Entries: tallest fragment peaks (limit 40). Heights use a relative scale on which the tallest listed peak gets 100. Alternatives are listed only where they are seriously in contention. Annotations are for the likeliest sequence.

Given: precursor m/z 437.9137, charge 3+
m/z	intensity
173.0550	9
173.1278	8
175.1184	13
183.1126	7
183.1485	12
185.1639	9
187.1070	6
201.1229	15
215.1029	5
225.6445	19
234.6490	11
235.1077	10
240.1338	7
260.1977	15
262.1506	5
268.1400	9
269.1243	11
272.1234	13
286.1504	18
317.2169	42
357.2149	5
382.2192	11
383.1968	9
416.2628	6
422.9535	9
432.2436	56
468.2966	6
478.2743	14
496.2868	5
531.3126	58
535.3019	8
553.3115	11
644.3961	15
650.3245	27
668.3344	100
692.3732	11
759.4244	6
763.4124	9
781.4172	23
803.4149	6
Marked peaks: 173.0550 -> internal GD, 187.1070 -> internal VD-CO, 215.1029 -> internal VD, 240.1338 -> b(4)-NH3 2+, 260.1977 -> y(2), 268.1400 -> b(2)-H2O, 269.1243 -> b(2)-NH3, 272.1234 -> internal VDG, 286.1504 -> b(2), 317.2169 -> y(3), 432.2436 -> y(4), 478.2743 -> b(4)-H2O, 496.2868 -> b(4), 531.3126 -> y(5), 535.3019 -> b(5)-H2O, 553.3115 -> b(5), 644.3961 -> y(6), 650.3245 -> b(6)-H2O, 668.3344 -> b(6), 759.4244 -> y(7), 763.4124 -> b(7)-H2O, 781.4172 -> b(7)
Candidates, best first:
1. ERPIGDLVDGLK, 0.99
Mods: none | Mass error: -0.1 ppm | Bonds covered: 8 of 11 | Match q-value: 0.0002 | Order not fixed by the main ion series: E1-R2, P3-I4, L11-K12

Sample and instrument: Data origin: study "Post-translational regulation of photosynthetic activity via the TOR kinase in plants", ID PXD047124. Sample source (organism): Nicotiana benthamiana. Digestion: trypsin. The fragmentation method was HCD, and the measurements were made on Q Exactive.